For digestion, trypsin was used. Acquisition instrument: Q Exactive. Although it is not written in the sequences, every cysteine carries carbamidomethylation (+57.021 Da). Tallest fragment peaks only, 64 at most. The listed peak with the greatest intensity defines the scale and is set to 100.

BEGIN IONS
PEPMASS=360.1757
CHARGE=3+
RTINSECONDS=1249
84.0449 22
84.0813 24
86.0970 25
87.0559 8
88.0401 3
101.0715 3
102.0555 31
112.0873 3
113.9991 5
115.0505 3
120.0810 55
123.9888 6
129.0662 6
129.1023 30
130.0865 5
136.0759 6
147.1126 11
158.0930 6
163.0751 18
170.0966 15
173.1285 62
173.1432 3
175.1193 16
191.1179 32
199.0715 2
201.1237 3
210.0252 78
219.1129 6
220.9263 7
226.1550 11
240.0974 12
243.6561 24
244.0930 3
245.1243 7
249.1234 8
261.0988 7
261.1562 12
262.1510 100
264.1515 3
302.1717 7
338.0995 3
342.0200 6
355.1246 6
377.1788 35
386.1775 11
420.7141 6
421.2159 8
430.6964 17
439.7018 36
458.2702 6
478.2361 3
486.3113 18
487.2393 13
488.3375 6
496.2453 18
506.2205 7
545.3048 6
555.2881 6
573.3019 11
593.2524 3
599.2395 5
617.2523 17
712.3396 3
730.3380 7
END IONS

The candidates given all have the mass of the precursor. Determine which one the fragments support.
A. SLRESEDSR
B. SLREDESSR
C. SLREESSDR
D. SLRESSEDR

The answer is SLRESEDSR, option A. Matched fragment ions of the b and y series: 9 for A, 7 for B, 6 for C and 7 for D.

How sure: 99%
Fragment annotation: immonium E-H2O 84.0449, immonium L/I 86.0970, immonium D 88.0401, immonium E 102.0555, immonium R-NH3 112.0873, y1-NH3 158.0930, a2 173.1285, y1 175.1193, b2 201.1237, y2-NH3 245.1243, y2 262.1510, y3 377.1788, y7-H2O^2+ 430.6964, y7^2+ 439.7018, y8-H2O^2+ 487.2393, y8^2+ 496.2453, y4 506.2205, a5 545.3048, b5-H2O 555.2881, b5 573.3019, y5 593.2524